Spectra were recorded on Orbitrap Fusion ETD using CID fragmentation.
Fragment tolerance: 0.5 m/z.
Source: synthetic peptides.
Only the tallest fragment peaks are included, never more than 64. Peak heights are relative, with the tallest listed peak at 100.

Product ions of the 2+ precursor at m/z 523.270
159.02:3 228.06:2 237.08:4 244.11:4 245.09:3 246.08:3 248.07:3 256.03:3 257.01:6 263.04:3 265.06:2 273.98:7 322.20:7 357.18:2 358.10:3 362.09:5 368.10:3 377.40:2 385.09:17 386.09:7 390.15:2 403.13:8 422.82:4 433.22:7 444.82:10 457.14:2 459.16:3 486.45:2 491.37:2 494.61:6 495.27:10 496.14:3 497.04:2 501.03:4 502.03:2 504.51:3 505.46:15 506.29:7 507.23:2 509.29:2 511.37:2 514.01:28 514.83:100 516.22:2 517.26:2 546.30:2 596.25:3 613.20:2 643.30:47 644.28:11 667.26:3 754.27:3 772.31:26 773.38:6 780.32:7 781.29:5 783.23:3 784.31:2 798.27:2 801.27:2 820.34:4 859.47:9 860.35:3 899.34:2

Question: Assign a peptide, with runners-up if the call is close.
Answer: WSEPLANTK
Confidence in the match: high

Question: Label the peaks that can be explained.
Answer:
- y2, 248.07
- y3, 362.09
- y4, 433.22
- y5, 546.30
- y6, 643.30
- y6(2+), 322.20
- y7, 772.31
- y8, 859.47
- b2, 273.98
- b3, 403.13
- b5, 613.20
- b7, 798.27
- b8, 899.34
- y7-H2O, 754.27
- b2-H2O, 256.03
- b3-H2O, 385.09
- b7-H2O, 780.32
- p-H2O(2+), 514.01
- y6+i, 644.28
- y7+i, 773.38
- y8+i, 860.35

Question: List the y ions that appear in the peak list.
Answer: y2, y3, y4, y5, y6, y7 and y8.